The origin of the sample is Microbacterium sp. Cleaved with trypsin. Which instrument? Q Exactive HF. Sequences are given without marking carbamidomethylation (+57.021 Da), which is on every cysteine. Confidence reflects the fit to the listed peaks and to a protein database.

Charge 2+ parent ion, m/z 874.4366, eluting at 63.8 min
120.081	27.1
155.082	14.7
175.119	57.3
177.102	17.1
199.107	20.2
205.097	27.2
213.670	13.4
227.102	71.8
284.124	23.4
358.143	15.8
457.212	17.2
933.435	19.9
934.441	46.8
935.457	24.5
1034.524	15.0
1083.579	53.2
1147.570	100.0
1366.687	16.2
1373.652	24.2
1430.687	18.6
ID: GFLGPEPSTEM(+15.99)IAQVR
Conf.: probable
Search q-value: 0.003
Fragment matches: y(1) 175.119 | y(10) 1147.570 | y(12) 1373.652 | y(13) 1430.687 | b(2) 205.097 | y(10)-CH4SO 1083.579 | y(13)-CH4SO 1366.687 | a(2) 177.102 | internal GP 155.082 | internal PE-CO 199.107 | internal PE 227.102 | internal GPE 284.124 | imm(F) 120.081